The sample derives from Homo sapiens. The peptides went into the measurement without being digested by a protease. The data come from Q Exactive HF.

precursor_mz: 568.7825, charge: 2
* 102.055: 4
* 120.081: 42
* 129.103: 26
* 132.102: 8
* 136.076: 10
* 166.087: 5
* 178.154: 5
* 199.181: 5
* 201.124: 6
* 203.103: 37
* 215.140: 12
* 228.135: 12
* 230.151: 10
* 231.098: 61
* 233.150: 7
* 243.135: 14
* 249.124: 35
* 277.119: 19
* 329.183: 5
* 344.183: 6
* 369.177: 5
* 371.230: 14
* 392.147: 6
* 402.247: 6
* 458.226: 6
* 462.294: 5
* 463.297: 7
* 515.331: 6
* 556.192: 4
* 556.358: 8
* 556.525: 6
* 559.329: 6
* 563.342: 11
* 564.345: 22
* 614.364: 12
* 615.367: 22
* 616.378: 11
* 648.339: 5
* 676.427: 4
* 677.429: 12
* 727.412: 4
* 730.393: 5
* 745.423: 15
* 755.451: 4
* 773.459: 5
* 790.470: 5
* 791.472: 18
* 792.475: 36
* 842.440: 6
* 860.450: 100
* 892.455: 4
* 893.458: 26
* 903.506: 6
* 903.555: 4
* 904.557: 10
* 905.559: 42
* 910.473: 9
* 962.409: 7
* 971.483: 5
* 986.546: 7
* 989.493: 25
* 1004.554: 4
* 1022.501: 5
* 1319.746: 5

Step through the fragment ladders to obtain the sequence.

The precursor has m/z 568.7825 and charge 2+, which gives a neutral mass of 1135.550 Da.

y series read C-terminus first; origin at water plus a proton (19.018):
y1 132.102: +113.084 = L/I
y3 402.247: +270.145 = perhaps N + R (order unknown)
y4 515.331: +113.084 = L/I
y5 616.378: +101.047 = T
y6 745.423: +129.045 = E
y7 860.450: +115.027 = D
y8 989.493: +129.043 = E
Subtracting the last y ion from MH+: 147.06 = F

b-ion ladder, read starting at the N-terminus, from a single proton (1.007):
b2 277.119: +276.112 = perhaps E + F (order unknown)
b3 392.147: +115.028 = D

Sequence with mass gaps: FEDETL[gap 270.145]L. I and L are not distinguished.

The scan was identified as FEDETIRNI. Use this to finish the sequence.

Gap 270.145 -> RN (270.144)
Calculated mass 1135.551 Da; observed 1135.550 Da.

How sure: 0.99
Identified fragments: 102.06 imm. E, 120.08 imm. F, 132.10 y1, 228.14 y2-H2O, 249.12 a2, 277.12 b2, 392.15 b3, 402.25 y3, 515.33 y4, 616.38 y5, 727.41 y6-H2O, 745.42 y6, 842.44 y7-H2O, 860.45 y7, 971.48 y8-H2O, 989.49 y8
Another precursor seems to contribute: TEINITKTTI, charge 2, m/z 567.32; its peaks: 231.10 b2, 233.15 y2, 344.18 b3, 458.23 b4, 462.29 y4, 563.34 y5, 676.43 y6, 790.47 y7, 903.56 y8